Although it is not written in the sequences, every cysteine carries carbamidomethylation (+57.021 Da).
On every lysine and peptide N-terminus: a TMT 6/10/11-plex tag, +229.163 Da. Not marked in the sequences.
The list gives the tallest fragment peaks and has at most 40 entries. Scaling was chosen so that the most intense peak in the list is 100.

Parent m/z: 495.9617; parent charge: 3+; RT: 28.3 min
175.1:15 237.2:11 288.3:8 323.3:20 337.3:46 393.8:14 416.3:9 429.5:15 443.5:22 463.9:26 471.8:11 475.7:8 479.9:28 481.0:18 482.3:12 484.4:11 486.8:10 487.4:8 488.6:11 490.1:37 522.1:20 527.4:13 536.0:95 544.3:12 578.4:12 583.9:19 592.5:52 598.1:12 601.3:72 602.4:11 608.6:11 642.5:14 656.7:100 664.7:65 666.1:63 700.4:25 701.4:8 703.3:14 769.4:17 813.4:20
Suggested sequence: SRAELVGQLQR
Certainty: 99%
Chemical formula: C60[13C]4H113N20[15N]O19; Mass error: +0.4 ppm; Organism: Homo sapiens; Measured neutral mass: 1484.863 Da; Order not fixed by the main ion series: S1-R2, A3-E4, G7-Q8
Peaks accounted for: 175.1 is y1, 237.2 is b2 2+, 337.3 is b4 2+, 393.8 is b5 2+, 416.3 is y3, 443.5 is b6 2+, 471.8 is y8 2+ or b7 2+, 490.1 is precursor-H2O 3+, 536.0 is b8 2+, 544.3 is y4 or b3, 592.5 is b9 2+, 601.3 is y5, 602.4 is y5 isotope, 656.7 is b10 2+, 700.4 is y6, 701.4 is y6 isotope, 813.4 is y7

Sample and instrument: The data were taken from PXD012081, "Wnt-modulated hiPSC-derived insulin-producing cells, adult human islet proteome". Taxonomy: Homo sapiens. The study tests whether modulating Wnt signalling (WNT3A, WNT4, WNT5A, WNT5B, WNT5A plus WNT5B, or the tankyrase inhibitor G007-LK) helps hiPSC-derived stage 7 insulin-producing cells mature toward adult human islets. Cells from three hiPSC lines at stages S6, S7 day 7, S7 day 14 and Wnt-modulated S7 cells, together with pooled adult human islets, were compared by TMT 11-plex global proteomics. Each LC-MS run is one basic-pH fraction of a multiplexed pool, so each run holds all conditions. The sample: run type: fraction series; material: hiPSC-derived pancreatic endocrine cells and adult pancreatic islets (mixed in TMT pool); extract: basic pH reversed-phase peptide fraction. The protein sample was treated with trypsin for digestion. For these measurements the instrument was Orbitrap Fusion and fragmentation was done by CID. Fragments were measured at unit resolution, so match them within 0.5 m/z.